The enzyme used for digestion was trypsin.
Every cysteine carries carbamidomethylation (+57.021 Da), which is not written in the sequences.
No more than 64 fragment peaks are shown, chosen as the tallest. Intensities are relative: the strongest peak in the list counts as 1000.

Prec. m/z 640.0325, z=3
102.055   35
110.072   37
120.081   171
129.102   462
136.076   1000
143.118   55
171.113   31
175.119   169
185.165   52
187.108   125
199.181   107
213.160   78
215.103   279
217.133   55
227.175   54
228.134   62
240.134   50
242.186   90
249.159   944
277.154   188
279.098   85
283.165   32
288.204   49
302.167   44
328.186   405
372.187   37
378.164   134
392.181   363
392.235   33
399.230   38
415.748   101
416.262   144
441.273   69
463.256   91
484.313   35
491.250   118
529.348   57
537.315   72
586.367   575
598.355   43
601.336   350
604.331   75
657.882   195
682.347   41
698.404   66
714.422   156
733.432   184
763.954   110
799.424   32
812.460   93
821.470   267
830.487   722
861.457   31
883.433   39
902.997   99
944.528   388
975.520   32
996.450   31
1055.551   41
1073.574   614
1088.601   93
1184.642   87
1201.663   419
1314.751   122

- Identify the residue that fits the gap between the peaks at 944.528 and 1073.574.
  It works out to 129.046, which fits glutamate (E) (residue mass 129.043).

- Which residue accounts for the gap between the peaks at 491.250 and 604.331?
  The two peaks differ by 113.081; this matches leucine or isoleucine (L/I), residue mass 113.084.

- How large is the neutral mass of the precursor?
  The value is 1917.076 Da, the product of (m/z − 1.00728) and 3.

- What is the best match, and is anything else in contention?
  LYDVLIKENPFGIQIR
How sure: secure
Alternatives: -

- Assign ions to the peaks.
  175.119 y1, 288.204 y2, 416.262 y3, 529.348 y4, 586.367 y5, 733.432 y6, 830.487 y7, 415.748 y7++, 944.528 y8, 1073.574 y9, 1201.663 y10, 601.336 y10++, 1314.751 y11, 657.882 y11++, 714.422 y12++, 763.954 y13++, 821.470 y14++, 902.997 y15++, 277.154 b2, 392.181 b3, 491.250 b4, 604.331 b5, 1088.601 b9, 1184.642 y10-NH3, 812.460 y14-H2O++, 249.159 a2, 463.256 a4, 143.118 int GI-CO, 171.113 int GI, 185.165 int VL-CO, 187.108 int DV-CO, 199.181 int LI-CO, 213.160 int VL, 215.103 int DV, 227.175 int LI, 242.186 int IK, 279.098 int YD, 328.186 int DVL, 372.187 int KEN, 378.164 int YDV, 441.273 int DVLI, 484.313 int LIKE, 102.055 imm E, 120.081 imm F, 136.076 imm Y

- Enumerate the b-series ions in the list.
  b2, b3, b4, b5 and b9.

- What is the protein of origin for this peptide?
  Sucrase-isomaltase, intestinal (Mgam, A0A571BF69), residues 1056 to 1071.